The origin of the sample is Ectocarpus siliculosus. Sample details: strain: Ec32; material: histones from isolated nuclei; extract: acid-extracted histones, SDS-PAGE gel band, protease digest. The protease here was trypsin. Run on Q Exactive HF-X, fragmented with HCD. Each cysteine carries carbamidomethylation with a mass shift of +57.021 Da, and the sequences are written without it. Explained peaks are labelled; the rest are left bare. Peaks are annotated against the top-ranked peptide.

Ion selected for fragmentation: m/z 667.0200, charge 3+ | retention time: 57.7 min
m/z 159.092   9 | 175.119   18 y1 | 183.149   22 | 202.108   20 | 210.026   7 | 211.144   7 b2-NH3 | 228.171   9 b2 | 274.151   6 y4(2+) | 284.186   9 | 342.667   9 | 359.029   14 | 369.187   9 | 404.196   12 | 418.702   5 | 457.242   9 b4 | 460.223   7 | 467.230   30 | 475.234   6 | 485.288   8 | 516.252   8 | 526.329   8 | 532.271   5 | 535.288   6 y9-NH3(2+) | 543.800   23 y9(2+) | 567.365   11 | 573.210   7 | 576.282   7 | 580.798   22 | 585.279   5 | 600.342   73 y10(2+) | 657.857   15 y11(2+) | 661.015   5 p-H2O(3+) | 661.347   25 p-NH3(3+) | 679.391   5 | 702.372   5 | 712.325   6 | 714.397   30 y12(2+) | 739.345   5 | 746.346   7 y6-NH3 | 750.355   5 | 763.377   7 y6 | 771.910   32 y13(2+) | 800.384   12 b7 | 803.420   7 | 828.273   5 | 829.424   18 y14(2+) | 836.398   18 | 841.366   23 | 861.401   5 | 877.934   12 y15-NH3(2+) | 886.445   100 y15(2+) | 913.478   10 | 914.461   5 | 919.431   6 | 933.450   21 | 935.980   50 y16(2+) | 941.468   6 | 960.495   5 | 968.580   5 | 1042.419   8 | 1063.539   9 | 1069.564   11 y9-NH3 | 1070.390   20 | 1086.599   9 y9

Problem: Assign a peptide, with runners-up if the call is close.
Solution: KVNDDLDIPLLSESRER 99%

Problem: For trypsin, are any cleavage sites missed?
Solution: 2 left uncut: after K1 and R15.

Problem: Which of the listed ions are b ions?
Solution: b2, b4 and b7.

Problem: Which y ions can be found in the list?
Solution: y1, y4, y6, y9, y10, y11, y12, y13, y14, y15 and y16.